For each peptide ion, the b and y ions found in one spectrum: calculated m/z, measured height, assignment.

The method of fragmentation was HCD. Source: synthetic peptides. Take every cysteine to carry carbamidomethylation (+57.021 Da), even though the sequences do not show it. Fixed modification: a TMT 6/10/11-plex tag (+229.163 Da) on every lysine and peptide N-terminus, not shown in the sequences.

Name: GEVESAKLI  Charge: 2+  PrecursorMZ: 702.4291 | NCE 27
```text
  (287.192,60) = b(1)
  (416.234,310) = b(2)
  (515.303,150) = b(3)
  (580.340,530) = b(7)++
  (602.444,110) = y(3)
  (636.882,1000) = b(8)++
  (644.345,310) = b(4)
  (673.481,70) = y(4)
  (731.377,40) = b(5)
  (760.513,220) = y(5)
  (802.414,50) = b(6)
  (889.556,130) = y(6)
  (988.624,120) = y(7)
  (1117.667,30) = y(8)
```

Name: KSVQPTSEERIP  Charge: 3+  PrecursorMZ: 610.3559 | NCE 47
```text
  (116.071,550) = y(1)
  (294.218,370) = b(1)++
  (337.734,1000) = b(2)++
  (385.256,360) = y(3)
  (387.268,650) = b(3)++
  (451.297,920) = b(4)++
  (514.298,490) = y(4)
  (550.347,220) = b(6)++
  (587.428,430) = b(1)
  (593.863,100) = b(7)++
  (643.341,70) = y(5)
  (658.385,120) = b(8)++
  (674.460,290) = b(2)
  (722.906,80) = b(9)++
  (730.373,210) = y(6)
  (773.529,160) = b(3)
  (831.421,250) = y(7)
  (901.587,200) = b(4)
  (928.473,480) = y(8)
  (1056.532,80) = y(9)
  (1242.632,80) = y(11)
```

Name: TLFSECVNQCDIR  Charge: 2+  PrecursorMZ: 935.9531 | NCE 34
```text
  (175.119,160) = y(1)
  (288.203,1000) = y(2)
  (331.218,250) = b(1)
  (403.230,30) = y(3)
  (444.302,260) = b(2)
  (563.261,30) = y(4)
  (591.370,210) = b(3)
  (678.402,70) = b(4)
  (691.319,40) = y(5)
  (805.362,80) = y(6)
  (807.445,110) = b(5)
  (904.431,50) = y(7)
  (967.476,150) = b(6)
  (1064.461,110) = y(8)
  (1066.544,110) = b(7)
  (1180.587,60) = b(8)
  (1193.504,50) = y(9)
  (1280.536,170) = y(10)
  (1308.646,60) = b(9)
  (1427.604,190) = y(11)
  (1540.688,130) = y(12)
  (1583.703,190) = b(11)
  (1696.787,40) = b(12)
```

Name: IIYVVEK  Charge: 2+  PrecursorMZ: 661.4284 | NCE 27
```text
  (343.254,1000) = b(1)
  (376.276,470) = y(1)
  (456.338,700) = b(2)
  (505.318,340) = y(2)
  (604.387,420) = y(3)
  (619.402,310) = b(3)
  (703.455,230) = y(4)
  (718.470,250) = b(4)
  (817.539,110) = b(5)
  (866.518,290) = y(5)
  (946.581,50) = b(6)
  (979.603,260) = y(6)
```

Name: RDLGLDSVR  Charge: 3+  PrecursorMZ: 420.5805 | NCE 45
```text
  (175.119,1000) = y(1)
  (193.639,260) = b(1)++
  (251.153,580) = b(2)++
  (274.187,180) = y(2)
  (336.206,170) = b(4)++
  (361.219,920) = y(3)
  (386.271,80) = b(1)
  (392.748,120) = b(5)++
  (450.261,770) = b(6)++
  (476.246,460) = y(4)
  (501.298,80) = b(2)
  (589.330,80) = y(5)
  (646.352,170) = y(6)
  (671.404,50) = b(4)
  (759.436,90) = y(7)
  (899.515,120) = b(6)
```

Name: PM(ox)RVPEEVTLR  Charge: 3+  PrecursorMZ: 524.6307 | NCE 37
```text
  (175.119,1000) = y(1)
  (288.203,90) = y(2)
  (315.683,290) = b(3)++
  (389.251,170) = y(3)
  (422.232,380) = y(7)++
  (471.766,20) = y(8)++
  (474.258,80) = b(2)
  (478.265,80) = b(6)++
  (488.319,370) = y(4)
  (542.787,200) = b(7)++
  (549.817,220) = y(9)++
  (592.321,100) = b(8)++
  (617.362,450) = y(5)
  (642.845,160) = b(9)++
  (699.387,70) = b(10)++
  (746.404,220) = y(6)
  (843.457,860) = y(7)
  (942.525,130) = y(8)
```

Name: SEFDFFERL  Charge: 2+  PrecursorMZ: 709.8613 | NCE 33
```text
  (132.102,20) = y(1)
  (288.203,260) = y(2)
  (317.202,100) = b(1)
  (417.246,30) = y(3)
  (446.245,160) = b(2)
  (564.314,30) = y(4)
  (593.313,50) = b(3)
  (644.314,360) = b(8)++
  (708.340,1000) = b(4)
  (711.382,740) = y(5)
  (826.409,30) = y(6)
  (855.409,240) = b(5)
  (973.478,60) = y(7)
  (1002.477,120) = b(6)
  (1102.520,40) = y(8)
  (1131.520,120) = b(7)
```